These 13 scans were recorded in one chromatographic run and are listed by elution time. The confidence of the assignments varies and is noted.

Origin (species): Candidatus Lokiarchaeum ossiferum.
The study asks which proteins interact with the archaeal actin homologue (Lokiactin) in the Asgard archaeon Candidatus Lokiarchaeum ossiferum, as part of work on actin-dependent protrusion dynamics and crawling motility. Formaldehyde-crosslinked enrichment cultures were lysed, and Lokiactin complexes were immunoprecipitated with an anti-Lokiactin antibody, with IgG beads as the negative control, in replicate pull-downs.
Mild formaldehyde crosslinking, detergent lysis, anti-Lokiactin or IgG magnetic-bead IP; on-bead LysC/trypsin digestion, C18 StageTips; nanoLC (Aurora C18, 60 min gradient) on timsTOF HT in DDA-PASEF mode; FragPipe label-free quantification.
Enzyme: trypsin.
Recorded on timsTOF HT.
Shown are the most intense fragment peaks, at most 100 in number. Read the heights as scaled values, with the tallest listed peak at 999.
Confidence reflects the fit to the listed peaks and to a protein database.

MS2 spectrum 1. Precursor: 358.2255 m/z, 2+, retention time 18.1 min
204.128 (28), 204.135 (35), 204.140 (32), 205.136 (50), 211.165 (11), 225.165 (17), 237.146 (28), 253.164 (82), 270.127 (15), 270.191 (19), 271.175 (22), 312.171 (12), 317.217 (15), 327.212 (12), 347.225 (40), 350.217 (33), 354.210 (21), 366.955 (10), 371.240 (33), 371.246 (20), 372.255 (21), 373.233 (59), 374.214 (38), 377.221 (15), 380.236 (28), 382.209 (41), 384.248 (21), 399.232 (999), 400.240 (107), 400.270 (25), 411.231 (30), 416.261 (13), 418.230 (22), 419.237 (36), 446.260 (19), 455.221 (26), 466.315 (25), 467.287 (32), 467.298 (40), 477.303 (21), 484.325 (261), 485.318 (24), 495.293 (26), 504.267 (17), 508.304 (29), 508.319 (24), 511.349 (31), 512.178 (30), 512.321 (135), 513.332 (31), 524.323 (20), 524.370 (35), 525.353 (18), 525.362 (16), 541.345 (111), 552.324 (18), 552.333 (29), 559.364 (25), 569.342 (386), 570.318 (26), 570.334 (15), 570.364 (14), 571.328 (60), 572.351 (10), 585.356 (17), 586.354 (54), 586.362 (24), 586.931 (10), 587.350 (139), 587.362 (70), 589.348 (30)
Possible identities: unidentified

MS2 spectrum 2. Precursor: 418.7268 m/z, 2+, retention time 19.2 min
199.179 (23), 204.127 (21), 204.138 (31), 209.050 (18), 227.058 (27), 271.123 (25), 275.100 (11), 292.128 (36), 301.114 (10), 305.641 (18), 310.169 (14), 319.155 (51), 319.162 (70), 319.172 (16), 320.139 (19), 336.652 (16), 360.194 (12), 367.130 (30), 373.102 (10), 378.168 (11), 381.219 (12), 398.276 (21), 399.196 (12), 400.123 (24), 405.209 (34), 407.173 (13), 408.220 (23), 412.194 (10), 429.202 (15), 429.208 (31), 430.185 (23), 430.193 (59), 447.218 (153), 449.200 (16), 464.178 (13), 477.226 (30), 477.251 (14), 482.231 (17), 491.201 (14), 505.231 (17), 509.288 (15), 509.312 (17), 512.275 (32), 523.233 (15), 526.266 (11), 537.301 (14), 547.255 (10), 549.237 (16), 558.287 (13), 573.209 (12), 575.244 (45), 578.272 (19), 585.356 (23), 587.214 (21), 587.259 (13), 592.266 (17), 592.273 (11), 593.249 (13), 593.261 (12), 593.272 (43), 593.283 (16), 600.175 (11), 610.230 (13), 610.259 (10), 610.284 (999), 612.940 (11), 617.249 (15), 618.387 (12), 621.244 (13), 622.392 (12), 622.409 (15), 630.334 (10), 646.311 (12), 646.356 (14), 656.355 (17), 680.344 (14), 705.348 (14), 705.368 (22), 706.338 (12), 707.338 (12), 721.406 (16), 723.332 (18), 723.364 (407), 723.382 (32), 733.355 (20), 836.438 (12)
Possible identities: {"IIYQDGK": 0.90}
Calculated mass: 835.4440 Da; Share of listed intensity explained: 60%
Interpreted peaks:
ion	m/z
a2	199.179
y2	204.138
int(YQ)	292.128
int(QDG)	301.114
y5++	305.641
y3	319.162
y4-H2O	429.208
y4-NH3	430.193
y4	447.218
int(YQDG)	464.178
y5-H2O	592.273
y5-NH3	593.261
y5	610.284
y6-H2O	705.348
y6-NH3	706.338
y6	723.364

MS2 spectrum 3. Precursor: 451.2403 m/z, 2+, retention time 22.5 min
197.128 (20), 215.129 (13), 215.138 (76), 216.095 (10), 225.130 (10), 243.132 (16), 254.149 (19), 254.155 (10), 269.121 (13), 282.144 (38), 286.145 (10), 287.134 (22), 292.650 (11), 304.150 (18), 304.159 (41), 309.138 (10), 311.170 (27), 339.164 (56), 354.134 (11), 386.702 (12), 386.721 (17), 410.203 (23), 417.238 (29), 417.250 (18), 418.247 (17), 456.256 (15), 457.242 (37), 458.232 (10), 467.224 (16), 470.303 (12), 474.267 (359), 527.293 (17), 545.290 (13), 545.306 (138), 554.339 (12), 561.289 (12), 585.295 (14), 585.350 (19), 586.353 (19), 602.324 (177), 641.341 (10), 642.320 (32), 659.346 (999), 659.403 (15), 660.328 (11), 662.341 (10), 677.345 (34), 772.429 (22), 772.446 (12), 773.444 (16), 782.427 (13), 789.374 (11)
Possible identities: {"EIGGAGIER": 0.99}
Calculated mass: 900.4665 Da; Share of listed intensity explained: 82%
Interpreted peaks:
ion	m/z
a2	215.138
b2	243.132
b3-H2O	282.144
y2-NH3	287.134
y2	304.159
b4-H2O	339.164
y8++	386.721
b5-H2O	410.203
y3	417.250
y4-H2O	456.256
y4-NH3	457.242
b6-H2O	467.224
y4	474.267
y5-H2O	527.293
y5	545.306
y6-NH3	585.295
y6	602.324
y7-H2O	641.341
y7-NH3	642.320
y7	659.346
y8	772.429

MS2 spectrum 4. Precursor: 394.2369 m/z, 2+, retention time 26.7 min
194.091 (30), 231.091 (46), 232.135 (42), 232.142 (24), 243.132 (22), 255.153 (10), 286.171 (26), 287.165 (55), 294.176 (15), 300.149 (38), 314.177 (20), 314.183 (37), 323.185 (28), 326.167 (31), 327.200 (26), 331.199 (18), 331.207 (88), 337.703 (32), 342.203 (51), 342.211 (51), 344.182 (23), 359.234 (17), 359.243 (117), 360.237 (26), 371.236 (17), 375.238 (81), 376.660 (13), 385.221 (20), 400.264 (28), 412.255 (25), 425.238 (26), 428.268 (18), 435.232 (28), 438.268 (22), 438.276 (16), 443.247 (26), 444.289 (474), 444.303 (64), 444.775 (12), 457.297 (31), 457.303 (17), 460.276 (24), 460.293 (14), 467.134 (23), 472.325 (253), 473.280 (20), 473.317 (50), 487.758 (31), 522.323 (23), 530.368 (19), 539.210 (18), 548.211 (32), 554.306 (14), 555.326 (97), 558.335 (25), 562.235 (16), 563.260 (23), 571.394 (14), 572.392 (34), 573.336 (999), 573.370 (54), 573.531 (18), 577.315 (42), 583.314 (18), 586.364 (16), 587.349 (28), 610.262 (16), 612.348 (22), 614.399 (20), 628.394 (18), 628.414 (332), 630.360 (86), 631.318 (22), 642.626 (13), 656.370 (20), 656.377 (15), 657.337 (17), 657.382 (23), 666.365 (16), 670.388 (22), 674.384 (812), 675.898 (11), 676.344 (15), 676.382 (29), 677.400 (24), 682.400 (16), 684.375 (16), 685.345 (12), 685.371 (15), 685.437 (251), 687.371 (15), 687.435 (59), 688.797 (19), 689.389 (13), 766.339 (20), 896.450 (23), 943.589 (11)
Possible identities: {"LTELVGR": 0.85}
Calculated mass: 786.4600 Da; Share of listed intensity explained: 47%
Interpreted peaks:
ion	m/z
y2	232.142
int(EL)	243.132
y3-NH3	314.183
b3-H2O	326.167
y3	331.207
int(ELV)	342.203
b3	344.182
y4	444.289
y5-H2O	555.326
y5	573.336
y6-H2O	656.370
y6	674.384

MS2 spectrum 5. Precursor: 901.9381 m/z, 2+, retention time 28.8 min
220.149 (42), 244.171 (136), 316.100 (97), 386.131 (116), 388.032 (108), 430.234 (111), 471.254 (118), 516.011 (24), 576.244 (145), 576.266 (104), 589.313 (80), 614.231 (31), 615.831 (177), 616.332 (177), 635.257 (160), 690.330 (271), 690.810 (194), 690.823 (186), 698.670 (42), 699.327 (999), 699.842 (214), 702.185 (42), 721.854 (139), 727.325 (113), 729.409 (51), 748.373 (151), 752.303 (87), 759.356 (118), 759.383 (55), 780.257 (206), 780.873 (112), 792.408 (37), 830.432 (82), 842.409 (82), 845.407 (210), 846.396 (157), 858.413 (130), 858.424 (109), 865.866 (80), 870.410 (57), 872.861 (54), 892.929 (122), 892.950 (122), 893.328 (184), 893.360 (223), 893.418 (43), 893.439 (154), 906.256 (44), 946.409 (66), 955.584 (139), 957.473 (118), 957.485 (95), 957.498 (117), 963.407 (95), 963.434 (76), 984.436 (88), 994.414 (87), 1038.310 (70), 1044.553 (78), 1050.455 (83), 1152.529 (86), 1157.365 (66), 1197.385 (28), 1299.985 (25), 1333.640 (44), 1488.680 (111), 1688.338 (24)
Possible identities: {"LIEDSSNVVSSNENAPK": 0.55}
Interpreted peaks:
ion	m/z
b7	759.356
a8	830.432
y16++	845.407
y8	846.396
b8	858.424
precursor-H2O++	892.929
precursor-NH3++	893.418
b9	957.485
y10	1044.553
b14	1488.680

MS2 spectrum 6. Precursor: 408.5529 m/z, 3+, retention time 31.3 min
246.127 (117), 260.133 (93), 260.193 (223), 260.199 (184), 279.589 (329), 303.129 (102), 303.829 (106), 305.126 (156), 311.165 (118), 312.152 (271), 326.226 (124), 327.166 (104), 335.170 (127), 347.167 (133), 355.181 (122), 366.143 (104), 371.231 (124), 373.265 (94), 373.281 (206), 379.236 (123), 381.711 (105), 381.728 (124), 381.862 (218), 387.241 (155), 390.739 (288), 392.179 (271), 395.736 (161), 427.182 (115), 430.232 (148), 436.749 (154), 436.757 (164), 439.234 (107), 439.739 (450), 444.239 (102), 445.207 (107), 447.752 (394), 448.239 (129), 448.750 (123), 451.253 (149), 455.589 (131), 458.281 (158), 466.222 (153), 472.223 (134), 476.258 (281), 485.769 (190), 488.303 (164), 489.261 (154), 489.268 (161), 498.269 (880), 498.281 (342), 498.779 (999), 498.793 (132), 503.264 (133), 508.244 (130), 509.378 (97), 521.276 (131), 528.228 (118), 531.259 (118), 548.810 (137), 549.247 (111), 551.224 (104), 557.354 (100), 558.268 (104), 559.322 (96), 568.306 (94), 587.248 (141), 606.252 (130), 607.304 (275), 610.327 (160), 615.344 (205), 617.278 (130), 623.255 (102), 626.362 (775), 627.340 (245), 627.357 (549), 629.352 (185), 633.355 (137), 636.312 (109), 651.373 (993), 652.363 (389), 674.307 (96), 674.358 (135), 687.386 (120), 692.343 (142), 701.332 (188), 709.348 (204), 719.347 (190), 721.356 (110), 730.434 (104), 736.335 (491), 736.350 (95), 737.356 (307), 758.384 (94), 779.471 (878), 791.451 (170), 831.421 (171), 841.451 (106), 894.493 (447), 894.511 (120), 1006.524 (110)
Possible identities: {"EVTDKYDLIK": 0.95}
Calculated mass: 1222.6445 Da; Share of listed intensity explained: 26%
Interpreted peaks:
ion	m/z
y2	260.199
b3-H2O	312.152
y3	373.281
y6-NH3++	381.728
b4-H2O	427.182
y7-NH3++	439.234
y7++	447.752
y4	488.303
y8-H2O++	489.268
y8++	498.269
int(TDKY)	508.244
y5-H2O	633.355
y5	651.373
b6	736.350
y6	779.471
y7	894.493

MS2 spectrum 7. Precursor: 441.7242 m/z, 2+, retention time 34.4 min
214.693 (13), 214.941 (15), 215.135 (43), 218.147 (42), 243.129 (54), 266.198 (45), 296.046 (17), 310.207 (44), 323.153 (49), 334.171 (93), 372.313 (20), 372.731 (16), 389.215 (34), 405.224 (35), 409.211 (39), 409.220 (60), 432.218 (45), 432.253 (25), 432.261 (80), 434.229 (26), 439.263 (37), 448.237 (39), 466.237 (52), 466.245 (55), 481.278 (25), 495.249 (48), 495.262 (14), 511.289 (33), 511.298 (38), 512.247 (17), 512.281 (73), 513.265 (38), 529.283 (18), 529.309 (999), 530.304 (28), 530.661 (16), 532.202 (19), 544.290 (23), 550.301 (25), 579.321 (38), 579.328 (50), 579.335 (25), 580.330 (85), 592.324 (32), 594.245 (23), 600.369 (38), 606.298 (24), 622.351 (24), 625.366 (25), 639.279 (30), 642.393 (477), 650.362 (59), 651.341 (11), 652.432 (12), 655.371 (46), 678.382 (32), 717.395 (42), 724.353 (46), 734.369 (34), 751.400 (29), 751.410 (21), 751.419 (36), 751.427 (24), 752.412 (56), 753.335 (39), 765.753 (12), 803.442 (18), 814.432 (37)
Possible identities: {"MTALGSFR": 0.80}
Interpreted peaks:
ion	m/z
y3	409.220
y4	466.237
y5	579.328
y6	650.362
y7	751.410

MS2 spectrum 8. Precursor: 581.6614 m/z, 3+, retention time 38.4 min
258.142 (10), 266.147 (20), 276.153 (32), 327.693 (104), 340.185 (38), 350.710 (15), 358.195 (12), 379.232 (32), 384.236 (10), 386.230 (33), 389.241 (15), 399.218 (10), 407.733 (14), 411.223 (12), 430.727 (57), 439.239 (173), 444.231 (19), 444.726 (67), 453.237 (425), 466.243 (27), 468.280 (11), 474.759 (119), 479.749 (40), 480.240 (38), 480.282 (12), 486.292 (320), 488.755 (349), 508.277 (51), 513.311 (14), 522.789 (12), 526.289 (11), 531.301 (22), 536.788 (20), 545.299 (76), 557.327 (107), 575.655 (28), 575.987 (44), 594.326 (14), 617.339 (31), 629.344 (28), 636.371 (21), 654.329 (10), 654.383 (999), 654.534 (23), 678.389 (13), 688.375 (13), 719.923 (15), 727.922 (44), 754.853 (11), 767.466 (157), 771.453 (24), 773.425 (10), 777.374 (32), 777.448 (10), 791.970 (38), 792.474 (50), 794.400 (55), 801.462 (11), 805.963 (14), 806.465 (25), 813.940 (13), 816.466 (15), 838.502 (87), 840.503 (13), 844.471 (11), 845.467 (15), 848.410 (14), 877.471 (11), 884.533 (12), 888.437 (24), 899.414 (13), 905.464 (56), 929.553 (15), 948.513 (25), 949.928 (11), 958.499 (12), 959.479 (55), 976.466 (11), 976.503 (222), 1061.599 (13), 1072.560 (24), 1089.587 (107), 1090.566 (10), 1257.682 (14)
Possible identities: not identified

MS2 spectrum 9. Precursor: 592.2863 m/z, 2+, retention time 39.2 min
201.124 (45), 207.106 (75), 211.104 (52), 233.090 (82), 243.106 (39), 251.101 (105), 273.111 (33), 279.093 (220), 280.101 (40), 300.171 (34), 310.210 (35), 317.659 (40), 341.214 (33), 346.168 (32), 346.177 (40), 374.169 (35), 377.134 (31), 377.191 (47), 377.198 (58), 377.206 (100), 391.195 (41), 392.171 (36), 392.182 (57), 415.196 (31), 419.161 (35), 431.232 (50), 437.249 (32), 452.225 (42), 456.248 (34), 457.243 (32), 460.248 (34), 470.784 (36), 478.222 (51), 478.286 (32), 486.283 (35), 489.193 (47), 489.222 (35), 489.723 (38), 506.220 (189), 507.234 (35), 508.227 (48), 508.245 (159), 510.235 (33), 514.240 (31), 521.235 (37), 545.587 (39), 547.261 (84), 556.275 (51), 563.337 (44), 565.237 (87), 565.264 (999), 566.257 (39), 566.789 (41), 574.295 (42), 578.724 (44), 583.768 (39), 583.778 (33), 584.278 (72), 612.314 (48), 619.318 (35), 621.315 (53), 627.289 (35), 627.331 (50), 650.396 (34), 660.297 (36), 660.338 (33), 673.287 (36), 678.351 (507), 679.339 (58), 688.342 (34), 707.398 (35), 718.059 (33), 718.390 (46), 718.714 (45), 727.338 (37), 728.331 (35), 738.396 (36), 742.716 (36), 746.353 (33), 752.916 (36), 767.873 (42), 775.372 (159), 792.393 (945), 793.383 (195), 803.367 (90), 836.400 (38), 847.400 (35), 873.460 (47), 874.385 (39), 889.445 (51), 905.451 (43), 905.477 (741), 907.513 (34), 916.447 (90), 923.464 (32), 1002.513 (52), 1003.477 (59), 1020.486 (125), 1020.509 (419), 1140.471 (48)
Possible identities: none found

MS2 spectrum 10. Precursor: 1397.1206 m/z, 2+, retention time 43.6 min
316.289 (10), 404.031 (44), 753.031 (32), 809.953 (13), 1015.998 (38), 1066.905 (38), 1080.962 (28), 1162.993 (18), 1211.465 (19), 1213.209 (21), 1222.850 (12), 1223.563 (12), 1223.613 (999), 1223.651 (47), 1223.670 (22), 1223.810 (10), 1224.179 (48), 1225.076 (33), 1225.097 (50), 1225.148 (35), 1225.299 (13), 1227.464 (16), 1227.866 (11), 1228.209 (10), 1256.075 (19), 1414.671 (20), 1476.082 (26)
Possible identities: none found

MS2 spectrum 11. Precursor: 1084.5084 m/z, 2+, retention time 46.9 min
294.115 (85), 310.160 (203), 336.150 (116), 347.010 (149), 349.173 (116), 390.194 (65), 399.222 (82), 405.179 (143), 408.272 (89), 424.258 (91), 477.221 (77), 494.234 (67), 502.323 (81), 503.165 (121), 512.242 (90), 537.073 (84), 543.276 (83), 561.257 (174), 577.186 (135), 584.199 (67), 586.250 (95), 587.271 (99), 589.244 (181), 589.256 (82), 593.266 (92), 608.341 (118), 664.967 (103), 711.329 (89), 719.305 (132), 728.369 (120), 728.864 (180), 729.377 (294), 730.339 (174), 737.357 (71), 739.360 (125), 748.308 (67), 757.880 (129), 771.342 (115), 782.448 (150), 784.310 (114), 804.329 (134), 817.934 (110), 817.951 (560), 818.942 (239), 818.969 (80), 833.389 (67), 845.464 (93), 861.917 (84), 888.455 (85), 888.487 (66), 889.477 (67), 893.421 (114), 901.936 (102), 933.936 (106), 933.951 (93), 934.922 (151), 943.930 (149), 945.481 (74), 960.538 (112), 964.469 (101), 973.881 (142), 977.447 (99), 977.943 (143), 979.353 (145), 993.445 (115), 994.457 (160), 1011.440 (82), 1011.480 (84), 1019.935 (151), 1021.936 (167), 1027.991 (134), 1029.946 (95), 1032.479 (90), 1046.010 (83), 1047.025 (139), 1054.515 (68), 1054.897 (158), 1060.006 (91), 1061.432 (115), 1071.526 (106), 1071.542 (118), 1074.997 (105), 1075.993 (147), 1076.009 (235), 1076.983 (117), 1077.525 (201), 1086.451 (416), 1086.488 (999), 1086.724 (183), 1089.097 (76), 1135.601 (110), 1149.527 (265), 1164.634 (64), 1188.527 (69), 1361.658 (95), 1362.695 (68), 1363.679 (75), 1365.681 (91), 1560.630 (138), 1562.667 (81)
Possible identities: {"DVSTGEFAWESDHVNALYK": 0.50}
Interpreted peaks:
ion	m/z
b6	589.244
y5	608.341
y16++	933.936
y17++	977.447
y17++ iso1	977.943
b9	993.445
b18++	1011.440
precursor-NH3++	1075.993
y11	1361.658
b14	1560.630

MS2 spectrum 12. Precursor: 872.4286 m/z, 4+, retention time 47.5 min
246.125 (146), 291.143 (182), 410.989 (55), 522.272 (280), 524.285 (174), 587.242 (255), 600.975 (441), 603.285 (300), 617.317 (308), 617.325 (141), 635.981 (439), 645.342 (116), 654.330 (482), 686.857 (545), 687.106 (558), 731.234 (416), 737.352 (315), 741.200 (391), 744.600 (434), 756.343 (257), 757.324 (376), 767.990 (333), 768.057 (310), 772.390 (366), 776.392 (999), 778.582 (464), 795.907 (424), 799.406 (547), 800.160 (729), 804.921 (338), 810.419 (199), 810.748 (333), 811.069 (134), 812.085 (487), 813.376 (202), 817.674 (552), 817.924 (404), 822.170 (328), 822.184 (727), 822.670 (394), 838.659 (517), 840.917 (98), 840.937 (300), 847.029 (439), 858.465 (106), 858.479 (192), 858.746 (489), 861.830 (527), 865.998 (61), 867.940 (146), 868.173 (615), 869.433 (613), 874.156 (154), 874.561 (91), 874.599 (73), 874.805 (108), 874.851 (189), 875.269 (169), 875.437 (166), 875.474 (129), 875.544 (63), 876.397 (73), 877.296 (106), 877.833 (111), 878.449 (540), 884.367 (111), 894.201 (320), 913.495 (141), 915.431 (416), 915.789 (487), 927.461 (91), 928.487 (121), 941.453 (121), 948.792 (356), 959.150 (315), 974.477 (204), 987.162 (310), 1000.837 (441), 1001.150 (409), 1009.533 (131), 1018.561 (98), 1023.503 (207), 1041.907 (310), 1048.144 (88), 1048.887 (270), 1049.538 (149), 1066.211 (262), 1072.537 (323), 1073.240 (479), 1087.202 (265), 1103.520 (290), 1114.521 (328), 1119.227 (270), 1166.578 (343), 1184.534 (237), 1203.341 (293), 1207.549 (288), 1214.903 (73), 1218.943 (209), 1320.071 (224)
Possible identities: no reliable match

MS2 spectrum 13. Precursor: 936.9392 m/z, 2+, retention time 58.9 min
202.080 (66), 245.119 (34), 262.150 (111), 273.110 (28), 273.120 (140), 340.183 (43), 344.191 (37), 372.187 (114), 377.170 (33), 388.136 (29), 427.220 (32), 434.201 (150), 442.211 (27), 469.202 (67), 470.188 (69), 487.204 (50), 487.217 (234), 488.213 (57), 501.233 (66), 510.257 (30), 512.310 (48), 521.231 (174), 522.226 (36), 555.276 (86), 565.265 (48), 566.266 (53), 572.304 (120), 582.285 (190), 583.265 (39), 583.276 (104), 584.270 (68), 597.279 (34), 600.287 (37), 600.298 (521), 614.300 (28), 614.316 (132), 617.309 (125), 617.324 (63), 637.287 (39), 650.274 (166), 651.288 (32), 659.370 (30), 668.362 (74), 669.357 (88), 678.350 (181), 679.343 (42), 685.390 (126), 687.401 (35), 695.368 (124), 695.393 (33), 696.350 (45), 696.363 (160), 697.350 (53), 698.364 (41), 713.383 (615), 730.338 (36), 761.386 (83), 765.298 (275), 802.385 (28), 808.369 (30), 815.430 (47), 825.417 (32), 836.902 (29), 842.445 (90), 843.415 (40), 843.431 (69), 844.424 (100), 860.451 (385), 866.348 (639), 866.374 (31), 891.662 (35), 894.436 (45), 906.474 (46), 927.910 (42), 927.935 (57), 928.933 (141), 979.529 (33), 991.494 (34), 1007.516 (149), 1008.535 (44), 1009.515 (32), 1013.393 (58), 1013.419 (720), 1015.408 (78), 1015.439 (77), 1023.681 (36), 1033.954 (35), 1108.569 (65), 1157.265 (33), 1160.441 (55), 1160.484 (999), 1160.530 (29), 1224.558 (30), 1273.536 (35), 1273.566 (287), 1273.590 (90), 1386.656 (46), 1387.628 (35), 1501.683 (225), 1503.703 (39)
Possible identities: no reliable match